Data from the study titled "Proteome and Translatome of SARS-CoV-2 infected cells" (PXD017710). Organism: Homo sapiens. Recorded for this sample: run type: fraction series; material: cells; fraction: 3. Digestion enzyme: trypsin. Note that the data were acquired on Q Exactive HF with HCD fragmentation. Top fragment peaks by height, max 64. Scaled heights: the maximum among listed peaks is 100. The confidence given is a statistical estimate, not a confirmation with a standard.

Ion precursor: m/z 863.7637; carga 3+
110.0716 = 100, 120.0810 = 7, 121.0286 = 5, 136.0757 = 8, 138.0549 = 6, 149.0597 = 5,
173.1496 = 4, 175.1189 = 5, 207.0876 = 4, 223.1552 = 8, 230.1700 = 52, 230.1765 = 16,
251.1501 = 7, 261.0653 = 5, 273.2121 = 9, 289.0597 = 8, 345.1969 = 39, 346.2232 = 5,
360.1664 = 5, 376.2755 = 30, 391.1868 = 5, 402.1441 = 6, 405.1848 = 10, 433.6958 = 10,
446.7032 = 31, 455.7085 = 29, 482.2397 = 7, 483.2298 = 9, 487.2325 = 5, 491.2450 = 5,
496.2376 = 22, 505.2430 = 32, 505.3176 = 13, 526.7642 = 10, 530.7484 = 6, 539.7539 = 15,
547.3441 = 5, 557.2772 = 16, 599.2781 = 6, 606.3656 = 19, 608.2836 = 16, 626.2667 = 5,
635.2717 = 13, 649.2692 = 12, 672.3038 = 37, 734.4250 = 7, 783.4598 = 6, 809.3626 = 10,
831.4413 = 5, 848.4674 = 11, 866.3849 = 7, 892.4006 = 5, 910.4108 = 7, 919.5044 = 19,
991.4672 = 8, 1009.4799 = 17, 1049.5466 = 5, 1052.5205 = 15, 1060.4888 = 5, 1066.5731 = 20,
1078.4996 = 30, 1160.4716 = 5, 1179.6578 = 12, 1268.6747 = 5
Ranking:
1) [TMT6plex]-DPDDHTVC[Trioxidation]HLLFANQTEK[TMT6plex] (very likely)
Monoisotopic mass: 2588.2583 Da; Intensity explained: 70%; From protein: NADH-cytochrome b5 reductase 3 (CYB5R3, P00387); Location: 197-214; Protein's organism: Homo sapiens; Precursor neutral mass: 2588.269 Da; Residues whose order the peaks leave open: P2-D3
Peaks accounted for:
y1 376.2755
y2 505.3176
y3 606.3656
y4 734.4250
y5 848.4674
y6 919.5044
y7 1066.5731
y8 1179.6578
b1 345.1969
b3 557.2772
b4 672.3038
b5 809.3626
b5++ 405.1848
b6 910.4108
b6++ 455.7085
b7 1009.4799
b7++ 505.2430
b8 1160.4716
b9++ 649.2692
y5-NH3 831.4413
y7-NH3 1049.5466
b6-H2O 892.4006
b6-H2O++ 446.7032
b7-H2O 991.4672
b7-H2O++ 496.2376
internal HL-CO 223.1552
internal HL 251.1501
internal C[Trioxidation]H-CO 261.0653
internal C[Trioxidation]H 289.0597
internal C[Trioxidation]HL 402.1441
imm(H) 110.0716
imm(F) 120.0810
tag ion 230.1700